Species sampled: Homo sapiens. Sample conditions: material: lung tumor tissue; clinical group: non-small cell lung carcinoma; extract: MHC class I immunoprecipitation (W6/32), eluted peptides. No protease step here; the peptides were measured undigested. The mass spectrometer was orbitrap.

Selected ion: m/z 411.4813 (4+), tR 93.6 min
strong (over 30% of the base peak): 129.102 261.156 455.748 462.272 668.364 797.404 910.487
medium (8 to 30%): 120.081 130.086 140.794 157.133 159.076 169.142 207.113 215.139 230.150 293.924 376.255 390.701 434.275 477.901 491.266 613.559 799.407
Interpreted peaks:
* 376.255 = y3 +TKK
* 668.364 = y5 +EY
* 797.404 = y6 +E
* 910.487 = y7 +L
* 455.748 = y7^2
* 491.266 = y8^2 +A
* 462.272 = b4
* 129.102 = y1-H2O
* 130.086 = y1-NH3
* 261.156 = y4-H2O^2
* 434.275 = a4
* 159.076 = int SA
* 230.150 = int TK
* 120.081 = F immonium
Likeliest peptide: KVSFLSALEEYTKK
Certainty: 0.90
Mods: none | Formula: C76H123N17O23 | Monoisotopic mass: 1641.8978 Da | Share of listed intensity explained: 80% | Backbone bonds with an ion: 6 of 13 | Source protein: Apolipoprotein A-I (APOA1, P02647) | Location: 250-263 | Measured neutral mass: 1641.896 Da | Order not fixed by the main ion series: K1-F4, L5-S6, E10-Y11, T12-K14